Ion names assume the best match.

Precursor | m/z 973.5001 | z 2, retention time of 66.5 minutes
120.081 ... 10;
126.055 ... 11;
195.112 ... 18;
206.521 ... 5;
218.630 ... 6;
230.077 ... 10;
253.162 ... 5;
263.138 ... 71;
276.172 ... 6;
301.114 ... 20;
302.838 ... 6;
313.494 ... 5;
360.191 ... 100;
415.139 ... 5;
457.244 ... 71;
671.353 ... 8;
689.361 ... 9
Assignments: y2 +PF (263.138) | y3 +P (360.191) | y4 +P (457.244) | b2 +ND (230.077) | b3 +A (301.114) | b6 +FKL (689.361) | b6-18 (671.353) | int(PP) (195.112) | int(FK) (276.172) | F immonium (120.081)
Likeliest peptide: NDAFKLTVDGLDLSPPPF (0.90)
Modifications: none; Formula: C90H136N20O28; Calculated mass: 1944.9833 Da; Bonds covered: 6 of 17; Neutral mass: 1944.986 Da

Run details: Conditions of this sample: material: conidial surface peptides (trypsin shaving); medium: potato dextrose agar. Proteolysis was carried out with trypsin. The data come from Q Exactive HF.